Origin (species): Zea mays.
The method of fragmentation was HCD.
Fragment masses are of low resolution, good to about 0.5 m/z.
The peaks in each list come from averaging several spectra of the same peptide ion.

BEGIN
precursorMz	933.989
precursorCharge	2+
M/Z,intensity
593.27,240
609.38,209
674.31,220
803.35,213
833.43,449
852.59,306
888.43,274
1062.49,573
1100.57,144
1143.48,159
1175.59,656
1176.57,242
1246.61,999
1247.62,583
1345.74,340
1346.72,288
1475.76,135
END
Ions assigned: 609.38 y(5); 833.43 y(7); 1062.49 y(9); 1175.59 y(10); 1246.61 y(11); 1345.74 y(12); 852.59 y(16)^2; 674.31 b(7)-H2O; 593.27 a(6); 1143.48 a(11); 1176.57 y(10) isotope; 1247.62 y(11) isotope; 1346.72 y(12) isotope
Leading candidate: YAGTEVALNDHSHLVLK - 0.90
Intensity explained: 87%
Residues whose order the peaks leave open: A2-E5, N9-D10, H11-S12, H13-K17